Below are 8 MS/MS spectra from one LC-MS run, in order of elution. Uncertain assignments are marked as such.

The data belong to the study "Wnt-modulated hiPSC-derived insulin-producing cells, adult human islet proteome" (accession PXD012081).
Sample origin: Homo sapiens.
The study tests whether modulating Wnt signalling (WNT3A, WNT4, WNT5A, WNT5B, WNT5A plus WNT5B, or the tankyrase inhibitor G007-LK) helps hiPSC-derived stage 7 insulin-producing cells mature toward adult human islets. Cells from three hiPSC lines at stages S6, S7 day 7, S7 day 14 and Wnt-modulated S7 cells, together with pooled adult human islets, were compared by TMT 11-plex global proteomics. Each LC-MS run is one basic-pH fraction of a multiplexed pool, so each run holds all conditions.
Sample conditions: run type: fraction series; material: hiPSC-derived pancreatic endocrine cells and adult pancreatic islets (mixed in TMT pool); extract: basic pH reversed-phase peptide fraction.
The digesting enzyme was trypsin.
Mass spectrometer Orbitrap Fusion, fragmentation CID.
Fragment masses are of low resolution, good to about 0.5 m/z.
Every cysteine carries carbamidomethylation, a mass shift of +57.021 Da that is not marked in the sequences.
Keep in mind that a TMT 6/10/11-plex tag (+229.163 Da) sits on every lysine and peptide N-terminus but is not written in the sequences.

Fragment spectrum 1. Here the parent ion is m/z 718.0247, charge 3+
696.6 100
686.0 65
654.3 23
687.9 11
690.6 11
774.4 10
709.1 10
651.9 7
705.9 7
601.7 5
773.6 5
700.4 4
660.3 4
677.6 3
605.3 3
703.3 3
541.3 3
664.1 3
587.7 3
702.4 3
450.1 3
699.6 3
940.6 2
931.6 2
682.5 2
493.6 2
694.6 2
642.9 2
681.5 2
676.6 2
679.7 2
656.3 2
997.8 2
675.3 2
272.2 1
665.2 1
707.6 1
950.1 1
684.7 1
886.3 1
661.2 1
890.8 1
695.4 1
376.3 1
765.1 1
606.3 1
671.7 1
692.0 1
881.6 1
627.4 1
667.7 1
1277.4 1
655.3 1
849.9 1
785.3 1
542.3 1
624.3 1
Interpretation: RLAAQESSETEDM(+15.99)SVPR via the M+1 peak, favoured, 80%
Assigned peaks:
696.6 100 <unassigned>
686.0 65 <unassigned>
654.3 23 <unassigned>
687.9 11 <unassigned>
690.6 11 <unassigned>
774.4 10 <unassigned>
709.1 10 <unassigned>
651.9 7 <b10(2+)>
705.9 7 <unassigned>
601.7 5 <b9(2+)>
773.6 5 <unassigned>
700.4 4 <unassigned>
660.3 4 <unassigned>
677.6 3 <unassigned>
605.3 3 <y5>
703.3 3 <y6-NH3>
541.3 3 <unassigned>
664.1 3 <unassigned>
587.7 3 <unassigned>
702.4 3 <y6-H2O>
450.1 3 <b6(2+)>
699.6 3 <unassigned>
940.6 2 <b15(2+)>
931.6 2 <b15-H2O(2+)>
682.5 2 <unassigned>
493.6 2 <b7(2+)>
694.6 2 <unassigned>
642.9 2 <unassigned>
681.5 2 <unassigned>
676.6 2 <unassigned>
679.7 2 <unassigned>
656.3 2 <unassigned>
997.8 2 <unassigned>
675.3 2 <unassigned>
272.2 1 <unassigned>
665.2 1 <unassigned>
707.6 1 <unassigned>
950.1 1 <unassigned>
684.7 1 <unassigned>
886.3 1 <unassigned>
661.2 1 <unassigned>
890.8 1 <unassigned>
695.4 1 <unassigned>
376.3 1 <unassigned>
765.1 1 <unassigned>
606.3 1 <y5+i>
671.7 1 <unassigned>
692.0 1 <unassigned>
881.6 1 <unassigned>
627.4 1 <unassigned>
667.7 1 <unassigned>
1277.4 1 <unassigned>
655.3 1 <unassigned>
849.9 1 <unassigned>
785.3 1 <unassigned>
542.3 1 <unassigned>
624.3 1 <unassigned>

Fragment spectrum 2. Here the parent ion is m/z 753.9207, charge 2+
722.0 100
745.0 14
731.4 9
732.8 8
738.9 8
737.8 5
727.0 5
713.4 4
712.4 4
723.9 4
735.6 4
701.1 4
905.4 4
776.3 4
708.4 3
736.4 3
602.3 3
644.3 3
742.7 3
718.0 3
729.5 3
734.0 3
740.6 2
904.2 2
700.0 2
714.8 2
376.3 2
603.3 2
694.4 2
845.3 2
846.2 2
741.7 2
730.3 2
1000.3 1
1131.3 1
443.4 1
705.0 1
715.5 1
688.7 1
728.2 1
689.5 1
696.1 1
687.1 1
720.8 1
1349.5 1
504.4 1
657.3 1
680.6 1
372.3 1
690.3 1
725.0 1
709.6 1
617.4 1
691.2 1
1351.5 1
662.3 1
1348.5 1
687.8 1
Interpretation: AAAM(+15.99)AN(+0.98)NLQK, favoured, 70%
Assigned peaks:
722.0 100 <unassigned>
745.0 14 <precursor-H2O(2+)>
731.4 9 <y4>
732.8 8 <unassigned>
738.9 8 <unassigned>
737.8 5 <unassigned>
727.0 5 <unassigned>
713.4 4 <y4-H2O>
712.4 4 <unassigned>
723.9 4 <unassigned>
735.6 4 <unassigned>
701.1 4 <unassigned>
905.4 4 <unassigned>
776.3 4 <b6>
708.4 3 <unassigned>
736.4 3 <unassigned>
602.3 3 <unassigned>
644.3 3 <unassigned>
742.7 3 <unassigned>
718.0 3 <unassigned>
729.5 3 <unassigned>
734.0 3 <unassigned>
740.6 2 <unassigned>
904.2 2 <unassigned>
700.0 2 <unassigned>
714.8 2 <unassigned>
376.3 2 <unassigned>
603.3 2 <unassigned>
694.4 2 <unassigned>
845.3 2 <unassigned>
846.2 2 <unassigned>
741.7 2 <unassigned>
730.3 2 <unassigned>
1000.3 1 <unassigned>
1131.3 1 <unassigned>
443.4 1 <unassigned>
705.0 1 <unassigned>
715.5 1 <unassigned>
688.7 1 <unassigned>
728.2 1 <unassigned>
689.5 1 <unassigned>
696.1 1 <unassigned>
687.1 1 <unassigned>
720.8 1 <unassigned>
1349.5 1 <unassigned>
504.4 1 <unassigned>
657.3 1 <unassigned>
680.6 1 <unassigned>
372.3 1 <unassigned>
690.3 1 <unassigned>
725.0 1 <unassigned>
709.6 1 <unassigned>
617.4 1 <unassigned>
691.2 1 <unassigned>
1351.5 1 <unassigned>
662.3 1 <unassigned>
1348.5 1 <unassigned>
687.8 1 <unassigned>

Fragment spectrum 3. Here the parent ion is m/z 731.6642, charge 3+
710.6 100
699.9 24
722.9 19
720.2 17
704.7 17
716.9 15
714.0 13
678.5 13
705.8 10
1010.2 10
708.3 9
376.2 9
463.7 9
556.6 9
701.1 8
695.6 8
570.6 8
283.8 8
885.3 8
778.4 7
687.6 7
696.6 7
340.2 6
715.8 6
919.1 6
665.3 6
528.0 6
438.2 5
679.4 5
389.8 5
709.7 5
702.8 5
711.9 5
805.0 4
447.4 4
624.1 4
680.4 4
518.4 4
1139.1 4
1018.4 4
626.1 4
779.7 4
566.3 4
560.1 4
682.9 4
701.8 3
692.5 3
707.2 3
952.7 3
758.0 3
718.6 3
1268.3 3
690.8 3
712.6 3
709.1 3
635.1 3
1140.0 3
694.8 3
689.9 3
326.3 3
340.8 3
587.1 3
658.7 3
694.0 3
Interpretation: AHQLVM(+15.99)EGYNW(+31.99)CHDR, probable, 90%
Precursor mass error: -1.0 ppm
Residues the ladder does not order: A1-H2, Y9-W11, C12-D14
Assigned peaks:
710.6 100 <unassigned>
699.9 24 <unassigned>
722.9 19 <unassigned>
720.2 17 <unassigned>
704.7 17 <unassigned>
716.9 15 <unassigned>
714.0 13 <unassigned>
678.5 13 <unassigned>
705.8 10 <unassigned>
1010.2 10 <b14(2+)>
708.3 9 <y10(2+)>
376.2 9 <unassigned>
463.7 9 <b6(2+)>
556.6 9 <b8(2+)>
701.1 8 <unassigned>
695.6 8 <unassigned>
570.6 8 <y8(2+)>
283.8 8 <b3(2+)>
885.3 8 <unassigned>
778.4 7 <b5>
687.6 7 <unassigned>
696.6 7 <unassigned>
340.2 6 <unassigned>
715.8 6 <unassigned>
919.1 6 <unassigned>
665.3 6 <unassigned>
528.0 6 <b7(2+)>
438.2 5 <b2>
679.4 5 <unassigned>
389.8 5 <unassigned>
709.7 5 <unassigned>
702.8 5 <unassigned>
711.9 5 <unassigned>
805.0 4 <unassigned>
447.4 4 <unassigned>
624.1 4 <unassigned>
680.4 4 <unassigned>
518.4 4 <unassigned>
1139.1 4 <unassigned>
1018.4 4 <unassigned>
626.1 4 <unassigned>
779.7 4 <unassigned>
566.3 4 <b3>
560.1 4 <unassigned>
682.9 4 <unassigned>
701.8 3 <unassigned>
692.5 3 <unassigned>
707.2 3 <unassigned>
952.7 3 <unassigned>
758.0 3 <y11(2+)>
718.6 3 <unassigned>
1268.3 3 <unassigned>
690.8 3 <unassigned>
712.6 3 <unassigned>
709.1 3 <unassigned>
635.1 3 <unassigned>
1140.0 3 <unassigned>
694.8 3 <unassigned>
689.9 3 <unassigned>
326.3 3 <unassigned>
340.8 3 <unassigned>
587.1 3 <y4>
658.7 3 <unassigned>
694.0 3 <unassigned>

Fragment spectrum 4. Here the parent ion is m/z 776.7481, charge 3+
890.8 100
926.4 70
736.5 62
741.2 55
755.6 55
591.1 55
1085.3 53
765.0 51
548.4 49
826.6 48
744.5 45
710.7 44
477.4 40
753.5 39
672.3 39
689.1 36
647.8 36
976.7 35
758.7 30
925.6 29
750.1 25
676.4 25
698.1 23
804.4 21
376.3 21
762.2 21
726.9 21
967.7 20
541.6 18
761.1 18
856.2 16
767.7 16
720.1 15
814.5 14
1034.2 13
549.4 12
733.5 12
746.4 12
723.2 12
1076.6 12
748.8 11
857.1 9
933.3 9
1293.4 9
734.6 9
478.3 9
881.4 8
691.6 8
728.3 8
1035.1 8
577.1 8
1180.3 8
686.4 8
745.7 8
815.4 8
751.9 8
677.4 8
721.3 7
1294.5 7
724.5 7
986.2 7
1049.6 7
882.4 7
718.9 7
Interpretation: HGEDSTPQVLTEQQATK via the M+1 peak, secure, 99%
Organism: Homo sapiens
Residues the ladder does not order: H1-T6, P7-Q8
Assigned peaks:
890.8 100 <b14(2+)>
926.4 70 <b15(2+)>
736.5 62 <y11(2+)>
741.2 55 <unassigned>
755.6 55 <unassigned>
591.1 55 <b9(2+)>
1085.3 53 <unassigned>
765.0 51 <unassigned>
548.4 49 <y3>
826.6 48 <b13(2+)>
744.5 45 <unassigned>
710.7 44 <unassigned>
477.4 40 <y2>
753.5 39 <b12-H2O(2+)>
672.3 39 <unassigned>
689.1 36 <b11-H2O(2+)>
647.8 36 <b10(2+)>
976.7 35 <b16(2+)>
758.7 30 <unassigned>
925.6 29 <unassigned>
750.1 25 <unassigned>
676.4 25 <y4>
698.1 23 <b11(2+)>
804.4 21 <y5>
376.3 21 <y1>
762.2 21 <b12(2+)>
726.9 21 <unassigned>
967.7 20 <b16-H2O(2+)>
541.6 18 <b8(2+)>
761.1 18 <unassigned>
856.2 16 <unassigned>
767.7 16 <unassigned>
720.1 15 <unassigned>
814.5 14 <unassigned>
1034.2 13 <unassigned>
549.4 12 <y3+i>
733.5 12 <unassigned>
746.4 12 <unassigned>
723.2 12 <unassigned>
1076.6 12 <unassigned>
748.8 11 <unassigned>
857.1 9 <unassigned>
933.3 9 <unassigned>
1293.4 9 <unassigned>
734.6 9 <unassigned>
478.3 9 <y2+i>
881.4 8 <b14-H2O(2+)>
691.6 8 <unassigned>
728.3 8 <unassigned>
1035.1 8 <unassigned>
577.1 8 <unassigned>
1180.3 8 <unassigned>
686.4 8 <unassigned>
745.7 8 <unassigned>
815.4 8 <unassigned>
751.9 8 <unassigned>
677.4 8 <y4+i>
721.3 7 <unassigned>
1294.5 7 <unassigned>
724.5 7 <unassigned>
986.2 7 <unassigned>
1049.6 7 <unassigned>
882.4 7 <unassigned>
718.9 7 <unassigned>

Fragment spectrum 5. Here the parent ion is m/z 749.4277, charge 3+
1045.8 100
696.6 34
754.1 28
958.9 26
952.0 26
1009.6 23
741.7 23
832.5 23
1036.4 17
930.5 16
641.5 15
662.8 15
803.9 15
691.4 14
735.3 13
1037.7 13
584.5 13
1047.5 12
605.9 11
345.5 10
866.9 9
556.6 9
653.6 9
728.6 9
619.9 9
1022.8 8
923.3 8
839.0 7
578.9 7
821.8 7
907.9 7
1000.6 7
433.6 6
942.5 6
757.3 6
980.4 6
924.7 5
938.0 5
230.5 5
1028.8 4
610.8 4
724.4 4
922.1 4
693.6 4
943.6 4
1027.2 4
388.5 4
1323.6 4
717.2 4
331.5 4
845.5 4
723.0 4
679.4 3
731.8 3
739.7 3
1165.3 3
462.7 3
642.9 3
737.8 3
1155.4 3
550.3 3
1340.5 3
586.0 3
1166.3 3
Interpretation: TGPVGPQGPAGKP(+15.99)GPEGLR, favoured, 65%
Assigned peaks:
1045.8 100 <unassigned>
696.6 34 <unassigned>
754.1 28 <unassigned>
958.9 26 <y18(2+)>
952.0 26 <b16(2+)>
1009.6 23 <unassigned>
741.7 23 <y7>
832.5 23 <unassigned>
1036.4 17 <unassigned>
930.5 16 <y17(2+)>
641.5 15 <b5>
662.8 15 <y11(2+)>
803.9 15 <y14(2+)>
691.4 14 <y12(2+)>
735.3 13 <unassigned>
1037.7 13 <unassigned>
584.5 13 <b4>
1047.5 12 <unassigned>
605.9 11 <unassigned>
345.5 10 <y3>
866.9 9 <b7>
556.6 9 <a4>
653.6 9 <y11-H2O(2+)>
728.6 9 <unassigned>
619.9 9 <unassigned>
1022.8 8 <unassigned>
923.3 8 <unassigned>
839.0 7 <b14(2+)>
578.9 7 <unassigned>
821.8 7 <unassigned>
907.9 7 <unassigned>
1000.6 7 <unassigned>
433.6 6 <unassigned>
942.5 6 <unassigned>
757.3 6 <unassigned>
980.4 6 <b17(2+)>
924.7 5 <unassigned>
938.0 5 <unassigned>
230.5 5 <unassigned>
1028.8 4 <unassigned>
610.8 4 <unassigned>
724.4 4 <unassigned>
922.1 4 <unassigned>
693.6 4 <unassigned>
943.6 4 <unassigned>
1027.2 4 <unassigned>
388.5 4 <b2>
1323.6 4 <unassigned>
717.2 4 <unassigned>
331.5 4 <b1>
845.5 4 <unassigned>
723.0 4 <unassigned>
679.4 3 <unassigned>
731.8 3 <unassigned>
739.7 3 <unassigned>
1165.3 3 <unassigned>
462.7 3 <unassigned>
642.9 3 <unassigned>
737.8 3 <unassigned>
1155.4 3 <unassigned>
550.3 3 <y8(2+)>
1340.5 3 <unassigned>
586.0 3 <unassigned>
1166.3 3 <unassigned>

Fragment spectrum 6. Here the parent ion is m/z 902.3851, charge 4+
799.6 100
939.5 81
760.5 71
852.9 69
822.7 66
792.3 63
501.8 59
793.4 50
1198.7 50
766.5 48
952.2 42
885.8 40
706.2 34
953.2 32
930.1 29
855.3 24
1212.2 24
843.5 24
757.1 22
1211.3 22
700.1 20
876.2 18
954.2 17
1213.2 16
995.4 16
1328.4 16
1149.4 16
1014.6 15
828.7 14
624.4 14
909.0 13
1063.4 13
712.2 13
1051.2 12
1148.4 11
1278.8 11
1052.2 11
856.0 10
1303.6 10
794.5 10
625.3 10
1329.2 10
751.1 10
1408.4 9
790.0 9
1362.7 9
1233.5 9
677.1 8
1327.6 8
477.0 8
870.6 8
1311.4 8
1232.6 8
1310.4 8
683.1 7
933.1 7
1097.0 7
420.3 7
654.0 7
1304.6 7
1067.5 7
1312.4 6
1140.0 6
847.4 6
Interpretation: DRPCQN(+0.98)GGQCHDSESSSYVCVCPAGFTGSR via the M+1 peak, uncertain, 55%
Assigned peaks:
799.6 100 <unassigned>
939.5 81 <unassigned>
760.5 71 <unassigned>
852.9 69 <unassigned>
822.7 66 <unassigned>
792.3 63 <y8>
501.8 59 <unassigned>
793.4 50 <unassigned>
1198.7 50 <unassigned>
766.5 48 <unassigned>
952.2 42 <y9>
885.8 40 <unassigned>
706.2 34 <unassigned>
953.2 32 <y9+i>
930.1 29 <unassigned>
855.3 24 <unassigned>
1212.2 24 <unassigned>
843.5 24 <unassigned>
757.1 22 <unassigned>
1211.3 22 <y11>
700.1 20 <unassigned>
876.2 18 <unassigned>
954.2 17 <unassigned>
1213.2 16 <unassigned>
995.4 16 <unassigned>
1328.4 16 <unassigned>
1149.4 16 <unassigned>
1014.6 15 <unassigned>
828.7 14 <unassigned>
624.4 14 <y6>
909.0 13 <unassigned>
1063.4 13 <unassigned>
712.2 13 <unassigned>
1051.2 12 <y10>
1148.4 11 <b18(2+)>
1278.8 11 <unassigned>
1052.2 11 <unassigned>
856.0 10 <unassigned>
1303.6 10 <unassigned>
794.5 10 <unassigned>
625.3 10 <unassigned>
1329.2 10 <unassigned>
751.1 10 <unassigned>
1408.4 9 <unassigned>
790.0 9 <unassigned>
1362.7 9 <unassigned>
1233.5 9 <unassigned>
677.1 8 <unassigned>
1327.6 8 <b21(2+)>
477.0 8 <unassigned>
870.6 8 <unassigned>
1311.4 8 <y12+i>
1232.6 8 <unassigned>
1310.4 8 <y12>
683.1 7 <unassigned>
933.1 7 <unassigned>
1097.0 7 <unassigned>
420.3 7 <y4>
654.0 7 <unassigned>
1304.6 7 <unassigned>
1067.5 7 <unassigned>
1312.4 6 <unassigned>
1140.0 6 <unassigned>
847.4 6 <unassigned>

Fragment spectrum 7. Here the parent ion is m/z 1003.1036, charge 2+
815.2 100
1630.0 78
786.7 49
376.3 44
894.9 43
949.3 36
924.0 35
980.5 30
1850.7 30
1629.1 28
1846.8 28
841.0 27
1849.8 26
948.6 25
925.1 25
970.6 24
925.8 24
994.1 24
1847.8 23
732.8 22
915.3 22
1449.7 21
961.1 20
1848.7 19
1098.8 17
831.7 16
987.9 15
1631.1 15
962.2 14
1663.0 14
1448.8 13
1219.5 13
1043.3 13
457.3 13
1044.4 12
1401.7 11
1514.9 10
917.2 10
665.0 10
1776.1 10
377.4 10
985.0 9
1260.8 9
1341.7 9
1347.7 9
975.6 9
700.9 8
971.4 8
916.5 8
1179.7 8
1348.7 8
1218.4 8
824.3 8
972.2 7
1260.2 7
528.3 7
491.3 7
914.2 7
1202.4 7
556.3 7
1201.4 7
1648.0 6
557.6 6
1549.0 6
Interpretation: LNVTEQEKIDK via the M+1 peak, favoured, 70%; or LNVTEQ(+0.98)EKIDK, outside chance, 25%
Organism: Homo sapiens
Assigned peaks (best match):
815.2 100 <b10(2+)>
1630.0 78 <unassigned>
786.7 49 <b5>
376.3 44 <y1>
894.9 43 <unassigned>
949.3 36 <unassigned>
924.0 35 <unassigned>
980.5 30 <unassigned>
1850.7 30 <unassigned>
1629.1 28 <b10>
1846.8 28 <unassigned>
841.0 27 <unassigned>
1849.8 26 <unassigned>
948.6 25 <unassigned>
925.1 25 <unassigned>
970.6 24 <unassigned>
925.8 24 <unassigned>
994.1 24 <unassigned>
1847.8 23 <unassigned>
732.8 22 <unassigned>
915.3 22 <unassigned>
1449.7 21 <unassigned>
961.1 20 <unassigned>
1848.7 19 <unassigned>
1098.8 17 <unassigned>
831.7 16 <y10(2+)>
987.9 15 <unassigned>
1631.1 15 <unassigned>
962.2 14 <unassigned>
1663.0 14 <unassigned>
1448.8 13 <y8>
1219.5 13 <unassigned>
1043.3 13 <unassigned>
457.3 13 <b2>
1044.4 12 <unassigned>
1401.7 11 <unassigned>
1514.9 10 <unassigned>
917.2 10 <unassigned>
665.0 10 <unassigned>
1776.1 10 <unassigned>
377.4 10 <y1+i>
985.0 9 <unassigned>
1260.8 9 <unassigned>
1341.7 9 <unassigned>
1347.7 9 <y7>
975.6 9 <unassigned>
700.9 8 <unassigned>
971.4 8 <unassigned>
916.5 8 <unassigned>
1179.7 8 <unassigned>
1348.7 8 <y7+i>
1218.4 8 <unassigned>
824.3 8 <unassigned>
972.2 7 <unassigned>
1260.2 7 <unassigned>
528.3 7 <a3>
491.3 7 <y2>
914.2 7 <unassigned>
1202.4 7 <unassigned>
556.3 7 <b3>
1201.4 7 <unassigned>
1648.0 6 <unassigned>
557.6 6 <unassigned>
1549.0 6 <unassigned>

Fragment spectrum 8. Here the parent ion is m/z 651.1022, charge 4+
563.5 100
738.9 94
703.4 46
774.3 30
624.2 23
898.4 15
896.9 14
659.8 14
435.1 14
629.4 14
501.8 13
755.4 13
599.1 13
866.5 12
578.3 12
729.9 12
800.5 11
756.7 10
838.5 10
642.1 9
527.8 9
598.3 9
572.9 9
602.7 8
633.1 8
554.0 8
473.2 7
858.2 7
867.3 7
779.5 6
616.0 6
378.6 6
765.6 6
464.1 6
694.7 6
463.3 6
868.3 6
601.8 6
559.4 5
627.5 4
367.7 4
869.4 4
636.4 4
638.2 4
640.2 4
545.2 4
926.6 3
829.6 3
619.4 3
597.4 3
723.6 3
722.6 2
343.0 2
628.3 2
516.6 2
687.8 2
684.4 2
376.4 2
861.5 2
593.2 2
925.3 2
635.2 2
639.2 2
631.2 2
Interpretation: LQGVGALGQAASDN(+0.98)SGPEDAKR via the M+1 peak, favoured, 65%; or LQGVGALGQAASDNSGPEDAKR via the M+2 peak, outside chance, 25%
Assigned peaks (best match):
563.5 100 <unassigned>
738.9 94 <y12(2+)>
703.4 46 <y11(2+)>
774.3 30 <y13(2+)>
624.2 23 <unassigned>
898.4 15 <unassigned>
896.9 14 <unassigned>
659.8 14 <y10(2+)>
435.1 14 <unassigned>
629.4 14 <unassigned>
501.8 13 <unassigned>
755.4 13 <b6>
599.1 13 <unassigned>
866.5 12 <unassigned>
578.3 12 <y15(3+)>
729.9 12 <y12-H2O(2+)>
800.5 11 <b15(2+)>
756.7 10 <unassigned>
838.5 10 <y14(2+)>
642.1 9 <b12(2+)>
527.8 9 <unassigned>
598.3 9 <b11(2+)>
572.9 9 <unassigned>
602.7 8 <unassigned>
633.1 8 <unassigned>
554.0 8 <unassigned>
473.2 7 <unassigned>
858.2 7 <unassigned>
867.3 7 <unassigned>
779.5 6 <unassigned>
616.0 6 <unassigned>
378.6 6 <unassigned>
765.6 6 <unassigned>
464.1 6 <unassigned>
694.7 6 <unassigned>
463.3 6 <unassigned>
868.3 6 <unassigned>
601.8 6 <unassigned>
559.4 5 <unassigned>
627.5 4 <b4>
367.7 4 <unassigned>
869.4 4 <unassigned>
636.4 4 <unassigned>
638.2 4 <unassigned>
640.2 4 <unassigned>
545.2 4 <unassigned>
926.6 3 <unassigned>
829.6 3 <unassigned>
619.4 3 <unassigned>
597.4 3 <unassigned>
723.6 3 <unassigned>
722.6 2 <unassigned>
343.0 2 <unassigned>
628.3 2 <unassigned>
516.6 2 <unassigned>
687.8 2 <unassigned>
684.4 2 <b5>
376.4 2 <unassigned>
861.5 2 <unassigned>
593.2 2 <unassigned>
925.3 2 <unassigned>
635.2 2 <unassigned>
639.2 2 <unassigned>
631.2 2 <unassigned>